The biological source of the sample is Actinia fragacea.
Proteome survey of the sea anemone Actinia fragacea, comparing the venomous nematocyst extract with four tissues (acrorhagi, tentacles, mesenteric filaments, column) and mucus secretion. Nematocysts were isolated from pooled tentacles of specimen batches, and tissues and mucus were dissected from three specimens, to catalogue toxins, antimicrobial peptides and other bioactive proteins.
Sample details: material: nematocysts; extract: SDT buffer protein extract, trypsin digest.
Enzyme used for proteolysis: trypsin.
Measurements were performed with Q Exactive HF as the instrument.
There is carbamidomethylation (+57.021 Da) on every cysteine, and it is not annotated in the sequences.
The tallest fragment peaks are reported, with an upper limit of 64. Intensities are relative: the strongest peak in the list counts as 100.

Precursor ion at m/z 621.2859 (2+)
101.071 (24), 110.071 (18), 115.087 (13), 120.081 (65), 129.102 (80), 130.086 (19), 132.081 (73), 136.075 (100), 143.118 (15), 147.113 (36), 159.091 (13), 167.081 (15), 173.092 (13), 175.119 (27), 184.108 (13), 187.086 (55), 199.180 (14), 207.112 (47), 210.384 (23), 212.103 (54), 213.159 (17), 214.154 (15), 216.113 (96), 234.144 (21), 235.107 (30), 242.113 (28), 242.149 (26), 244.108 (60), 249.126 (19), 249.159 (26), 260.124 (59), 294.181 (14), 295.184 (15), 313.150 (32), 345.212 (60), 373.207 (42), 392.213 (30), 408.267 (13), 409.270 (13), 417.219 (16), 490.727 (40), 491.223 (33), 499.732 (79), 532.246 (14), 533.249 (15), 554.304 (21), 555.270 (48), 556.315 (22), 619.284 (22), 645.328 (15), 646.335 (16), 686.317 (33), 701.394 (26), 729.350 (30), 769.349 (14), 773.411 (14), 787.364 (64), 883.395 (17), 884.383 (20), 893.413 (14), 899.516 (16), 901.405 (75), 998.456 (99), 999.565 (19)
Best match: GWPNTMYGTSK
ID confidence: very strong
Chemical formula: C55H80N14O17S; Precursor error: +2.1 ppm; Matched intensity: 51%; Bond coverage: 8 of 10; Protein: carbonyl reductase (NADPH) (LOC116298141, A0A6P8I3G2); Position in protein: 185-195; Order not fixed by the main ion series: G1-W2, G8-T9
Interpreted peaks:
| m/z | ion |
|---|---|
| 129.102 | y1-18 |
| 130.086 | y1-17 |
| 136.075 | immonium Y |
| 147.113 | y1 |
| 159.091 | immonium W |
| 184.108 | internal PN-28 |
| 212.103 | internal PN |
| 216.113 | a2 |
| 234.144 | y2 |
| 244.108 | b2 |
| 313.150 | internal PNT |
| 392.213 | y4 |
| 490.727 | y9-18(2+) |
| 491.223 | y9-17(2+) |
| 499.732 | y9(2+) |
| 555.270 | y5 |
| 686.317 | y6 |
| 769.349 | y7-18 |
| 787.364 | y7 |
| 883.395 | y8-18 |
| 884.383 | y8-17 |
| 901.405 | y8 |
| 998.456 | y9 |